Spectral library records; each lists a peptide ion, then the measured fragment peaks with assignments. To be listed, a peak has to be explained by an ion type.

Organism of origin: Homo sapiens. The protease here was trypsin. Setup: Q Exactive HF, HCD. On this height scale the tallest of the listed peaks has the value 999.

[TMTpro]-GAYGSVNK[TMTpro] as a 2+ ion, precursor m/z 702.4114
305.215 ... 924 [tag ion]
362.237 ... 509 [b(1)]
405.277 ... 292 [a(2)]
433.273 ... 999 [b(2)]
451.320 ... 978 [y(1)]
565.364 ... 989 [y(2)]
568.341 ... 248 [a(3)]
596.338 ... 548 [b(3)]
653.359 ... 384 [b(4)]
664.434 ... 324 [y(3)]
740.391 ... 634 [b(5)]
751.466 ... 269 [y(4)]
808.486 ... 432 [y(5)]
811.467 ... 172 [a(6)]
839.460 ... 411 [b(6)]
953.507 ... 419 [b(7)]
971.548 ... 587 [y(6)]
Estimated confidence: very strong, 99%